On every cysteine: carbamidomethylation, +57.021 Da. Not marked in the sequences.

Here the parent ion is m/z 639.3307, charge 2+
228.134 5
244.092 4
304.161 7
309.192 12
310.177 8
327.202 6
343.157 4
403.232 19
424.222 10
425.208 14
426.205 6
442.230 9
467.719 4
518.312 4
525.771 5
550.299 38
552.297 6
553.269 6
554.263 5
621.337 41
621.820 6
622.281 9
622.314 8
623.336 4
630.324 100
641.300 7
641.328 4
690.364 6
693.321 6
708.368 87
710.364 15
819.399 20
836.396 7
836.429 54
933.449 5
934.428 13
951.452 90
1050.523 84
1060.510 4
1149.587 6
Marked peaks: 304.161 y2 +ER | 403.232 y3 +V | 550.299 y4 +F | 621.337 y5 +A | 708.368 y6 +S | 836.429 y7 +Q | 951.452 y8 +D | 1050.523 y9 +V | 525.771 y9(2+) | 1149.587 y10 +V | 228.134 b2 +QV | 327.202 b3 +V | 442.230 b4 +D | 690.364 y6-18 | 819.399 y7-17 | 933.449 y8-18 | 934.428 y8-17 | 467.719 y8-17(2+) | 309.192 b3-18 | 310.177 b3-17 | 424.222 b4-18 | 425.208 b4-17 | 553.269 b5-17 | 630.324 precursor-18(2+) | 244.092 int(DQ)
Candidate peptides:
- QVVDQSAFVER (0.99)
Mods: none; Error: +4.4 ppm; Matched intensity: 87%; Backbone bonds with an ion: 9 of 10; Neutral mass: 1276.647 Da

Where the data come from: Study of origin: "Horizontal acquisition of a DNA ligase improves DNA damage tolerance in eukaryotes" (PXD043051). The biological source of the sample is Adineta vaga. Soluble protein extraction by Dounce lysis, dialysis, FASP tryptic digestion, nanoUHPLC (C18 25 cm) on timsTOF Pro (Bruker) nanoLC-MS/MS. The sample: material: whole animal soluble protein extract. Digestion enzyme: trypsin. Measured on timsTOF Pro.